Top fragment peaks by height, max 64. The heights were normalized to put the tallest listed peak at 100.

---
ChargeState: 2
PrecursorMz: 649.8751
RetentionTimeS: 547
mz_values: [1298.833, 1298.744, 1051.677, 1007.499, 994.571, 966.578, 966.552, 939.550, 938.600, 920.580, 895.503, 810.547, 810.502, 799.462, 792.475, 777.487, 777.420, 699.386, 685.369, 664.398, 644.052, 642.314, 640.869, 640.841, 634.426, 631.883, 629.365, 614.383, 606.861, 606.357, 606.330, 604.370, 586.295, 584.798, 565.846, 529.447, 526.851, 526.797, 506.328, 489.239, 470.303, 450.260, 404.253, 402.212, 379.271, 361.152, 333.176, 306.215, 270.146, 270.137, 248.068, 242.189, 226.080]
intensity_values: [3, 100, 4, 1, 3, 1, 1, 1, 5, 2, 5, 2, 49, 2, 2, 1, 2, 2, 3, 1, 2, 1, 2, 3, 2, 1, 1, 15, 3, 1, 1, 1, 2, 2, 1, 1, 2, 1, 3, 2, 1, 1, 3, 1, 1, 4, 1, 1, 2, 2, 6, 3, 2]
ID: SC(cam)LKPVPIVGTK
Assignment confidence: 99%
Mods: carbamidomethylation on C2
Formula: C58H103N15O16S
Monoisotopic mass: 1297.7428 Da
Mass error: -5.5 ppm
Matched intensity: 79%
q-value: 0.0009
Source protein: Saccharopine dehydrogenase-like oxidoreductase (Sccpdh, Q8R127)
Species: Mus musculus
Measured neutral mass: 1297.736 Da
Peptide ends: one end was not made by the enzyme
Stretches of unproven order: P7-I8, G10-K12
Interpreted peaks: 404.25 (y4), 614.38 (y6), 810.50 (y8), 938.60 (y9), 1051.68 (y10), 606.36 (y11++), 248.07 (b2), 361.15 (b3), 489.24 (b4), 586.30 (b5), 685.37 (b6), 895.50 (b8), 994.57 (b9), 920.58 (y9-H2O), 966.58 (a9), 640.87 (parent-H2O++), 1298.74 (parent), 402.21 (int(C(cam)LK)), 506.33 (int(PVPIV))

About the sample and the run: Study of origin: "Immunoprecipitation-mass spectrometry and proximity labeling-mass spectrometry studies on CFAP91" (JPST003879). The biological source of the sample is Mus musculus. The sample: method: nanoLC-MS/MS, timsTOF Pro. Digestion was done with trypsin.